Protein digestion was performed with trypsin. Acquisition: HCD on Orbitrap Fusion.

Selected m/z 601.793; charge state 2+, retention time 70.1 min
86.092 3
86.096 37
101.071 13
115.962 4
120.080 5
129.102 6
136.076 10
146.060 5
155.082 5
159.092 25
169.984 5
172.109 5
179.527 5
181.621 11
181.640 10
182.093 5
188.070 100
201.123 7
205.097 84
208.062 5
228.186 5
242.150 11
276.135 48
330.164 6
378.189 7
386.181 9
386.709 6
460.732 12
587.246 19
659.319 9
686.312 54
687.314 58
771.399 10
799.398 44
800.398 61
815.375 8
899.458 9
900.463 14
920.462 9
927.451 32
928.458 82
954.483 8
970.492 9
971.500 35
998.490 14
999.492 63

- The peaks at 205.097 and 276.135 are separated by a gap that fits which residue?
  The separation is 71.038, consistent with alanine (A) at residue mass 71.037.

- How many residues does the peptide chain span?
  A total of 10 residues.

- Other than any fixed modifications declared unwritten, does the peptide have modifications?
  No, there is none to report.

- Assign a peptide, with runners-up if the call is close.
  {"DGREEVIQAW": "99%"}

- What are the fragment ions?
  86.096 (imm. L/I), 101.071 (imm. Q), 159.092 (imm. W), 205.097 (y1), 276.135 (y2), 386.181 (y3-H2O), 587.246 (b5), 686.312 (b6), 771.399 (a7), 799.398 (b7), 899.458 (a8), 927.451 (b8), 970.492 (a9), 998.490 (b9)

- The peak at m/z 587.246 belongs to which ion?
  Peak at m/z 587.246, assigned b5: the first 5 residues (DGREE), charge 1+.

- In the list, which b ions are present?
  b5, b6, b7, b8 and b9.